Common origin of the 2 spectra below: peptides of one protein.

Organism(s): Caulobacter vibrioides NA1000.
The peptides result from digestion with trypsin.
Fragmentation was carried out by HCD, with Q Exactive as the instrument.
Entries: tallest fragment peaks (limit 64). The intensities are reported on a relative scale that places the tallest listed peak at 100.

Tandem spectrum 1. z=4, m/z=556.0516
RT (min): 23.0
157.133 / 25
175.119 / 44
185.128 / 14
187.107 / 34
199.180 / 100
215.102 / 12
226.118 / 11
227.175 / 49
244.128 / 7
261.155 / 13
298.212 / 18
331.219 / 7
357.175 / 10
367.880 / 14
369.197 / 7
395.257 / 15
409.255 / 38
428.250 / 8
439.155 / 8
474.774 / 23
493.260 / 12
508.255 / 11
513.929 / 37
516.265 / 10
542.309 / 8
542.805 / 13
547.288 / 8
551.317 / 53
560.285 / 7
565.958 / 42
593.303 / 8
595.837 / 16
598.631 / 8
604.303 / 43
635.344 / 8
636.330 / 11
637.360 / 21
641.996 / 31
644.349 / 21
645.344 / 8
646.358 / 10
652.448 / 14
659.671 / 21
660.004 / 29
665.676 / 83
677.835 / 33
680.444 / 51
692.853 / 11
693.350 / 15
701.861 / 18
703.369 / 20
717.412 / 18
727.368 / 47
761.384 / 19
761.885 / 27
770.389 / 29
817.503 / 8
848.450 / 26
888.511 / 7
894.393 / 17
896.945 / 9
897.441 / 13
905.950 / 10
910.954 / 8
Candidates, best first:
  LLALDGVHDADGRPFALERR - near certain, 99%
What each peak is: 175.119 -> y1; 331.219 -> y2; 888.511 -> y7; 551.317 -> y9^2; 367.880 -> y9^3; 644.349 -> y11^2; 701.861 -> y12^2; 770.389 -> y13^2; 513.929 -> y13^3; 565.958 -> y15^3; 905.950 -> y16^2; 604.303 -> y16^3; 641.996 -> y17^3; 665.676 -> y18^3; 703.369 -> y19^3; 227.175 -> b2; 298.212 -> b3; 542.309 -> y9-H2O^2; 542.805 -> y9-NH3^2; 635.344 -> y11-H2O^2; 692.853 -> y12-H2O^2; 693.350 -> y12-NH3^2; 761.384 -> y13-H2O^2; 896.945 -> y16-H2O^2; 897.441 -> y16-NH3^2; 199.180 -> a2; 157.133 -> internal-LA-CO; 185.128 -> internal-LA; 357.175 -> internal-ALDG; 439.155 -> internal-HDAD; 761.885 -> y13-H2O^2 iso1

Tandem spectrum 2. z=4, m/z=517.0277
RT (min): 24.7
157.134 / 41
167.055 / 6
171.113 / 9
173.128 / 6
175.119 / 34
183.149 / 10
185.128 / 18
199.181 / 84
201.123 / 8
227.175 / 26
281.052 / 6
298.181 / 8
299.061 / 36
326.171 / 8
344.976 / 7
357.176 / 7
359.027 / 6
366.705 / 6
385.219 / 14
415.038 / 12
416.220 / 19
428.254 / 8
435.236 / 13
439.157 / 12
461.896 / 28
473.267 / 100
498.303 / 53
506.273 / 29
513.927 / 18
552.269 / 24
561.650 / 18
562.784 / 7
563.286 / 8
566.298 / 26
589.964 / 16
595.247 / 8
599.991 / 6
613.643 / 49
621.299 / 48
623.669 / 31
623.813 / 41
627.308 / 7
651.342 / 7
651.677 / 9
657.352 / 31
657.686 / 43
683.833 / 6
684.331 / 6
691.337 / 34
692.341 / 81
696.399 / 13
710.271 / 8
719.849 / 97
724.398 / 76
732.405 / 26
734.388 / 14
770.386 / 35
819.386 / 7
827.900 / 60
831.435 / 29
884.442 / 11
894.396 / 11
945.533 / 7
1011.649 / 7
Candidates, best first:
  LLALDGVHDADGRPFALER - near certain, 99%
What each peak is: 175.119 -> y1; 732.405 -> y6; 366.705 -> y6^2; 945.533 -> y8; 473.267 -> y8^2; 566.298 -> y10^2; 623.813 -> y11^2; 692.341 -> y12^2; 461.896 -> y12^3; 770.386 -> y14^2; 513.927 -> y14^3; 827.900 -> y15^2; 552.269 -> y15^3; 884.442 -> y16^2; 589.964 -> y16^3; 613.643 -> y17^3; 651.342 -> y18^3; 227.175 -> b2; 683.833 -> y12-NH3^2; 819.386 -> y15-NH3^2; 199.181 -> a2; 157.134 -> internal-LA-CO; 185.128 -> internal-LA; 357.176 -> internal-ALDG; 439.157 -> internal-HDAD; 651.677 -> y18^3 iso1; 684.331 -> y12-NH3^2 iso1

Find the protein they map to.
Histidine utilization repressor (CCNA_01013, A0A0H3C748).

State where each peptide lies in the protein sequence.
LLALDGVHDADGRPFALER (122-140), LLALDGVHDADGRPFALERR (122-141).

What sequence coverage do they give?
The protein has 235 residues and they cover 20 of them (9%).